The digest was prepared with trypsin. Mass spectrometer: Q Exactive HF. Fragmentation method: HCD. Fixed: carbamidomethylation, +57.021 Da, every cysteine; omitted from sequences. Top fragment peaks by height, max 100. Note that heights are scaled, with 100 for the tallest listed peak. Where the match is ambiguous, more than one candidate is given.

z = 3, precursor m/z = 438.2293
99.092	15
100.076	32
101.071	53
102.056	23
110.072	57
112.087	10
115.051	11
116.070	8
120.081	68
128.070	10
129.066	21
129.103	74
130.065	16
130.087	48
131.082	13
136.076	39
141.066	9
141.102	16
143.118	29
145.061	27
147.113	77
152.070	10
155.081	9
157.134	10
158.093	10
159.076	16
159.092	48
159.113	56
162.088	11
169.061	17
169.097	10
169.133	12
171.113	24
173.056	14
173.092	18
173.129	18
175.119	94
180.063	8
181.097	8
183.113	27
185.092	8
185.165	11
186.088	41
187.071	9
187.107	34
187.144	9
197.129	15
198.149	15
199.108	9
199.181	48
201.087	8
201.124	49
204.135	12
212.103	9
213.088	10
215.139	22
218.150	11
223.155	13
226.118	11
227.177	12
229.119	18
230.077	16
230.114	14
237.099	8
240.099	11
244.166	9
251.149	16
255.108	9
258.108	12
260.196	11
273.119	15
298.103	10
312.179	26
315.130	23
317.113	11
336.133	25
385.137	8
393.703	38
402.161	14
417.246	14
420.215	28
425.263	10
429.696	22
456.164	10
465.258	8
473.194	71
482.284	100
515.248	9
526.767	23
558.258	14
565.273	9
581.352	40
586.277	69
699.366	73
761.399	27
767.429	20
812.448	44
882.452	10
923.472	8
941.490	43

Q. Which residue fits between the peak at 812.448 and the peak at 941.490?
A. The two peaks differ by 129.042; this matches glutamate (E), residue mass 129.043.

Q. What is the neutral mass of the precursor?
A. (m/z − 1.00728) × 3 = 1311.666 Da.

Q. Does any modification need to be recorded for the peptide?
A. Yes, specifically citrullination on R11.

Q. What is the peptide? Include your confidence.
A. VSGQELLIHCR[Deamidated] (fairly high)

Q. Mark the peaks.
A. y(2) at 336.13, y(3) at 473.19, y(3)^2 at 237.10, y(4) at 586.28, y(5) at 699.37, y(6) at 812.45, y(7) at 941.49, b(2) at 187.11, y(1)-H2O at 158.09, y(1)-NH3 at 159.08, y(3)-NH3 at 456.16, y(7)-H2O at 923.47, y(8)-NH3^2 at 526.77, b(2)-H2O at 169.10, b(3)-H2O at 226.12, a(2) at 159.11, SGQ-H2O internal at 255.11, SGQ internal at 273.12, GQE internal at 315.13, SGQE internal at 402.16, Q immonium at 101.07, E immonium at 102.06, H immonium at 110.07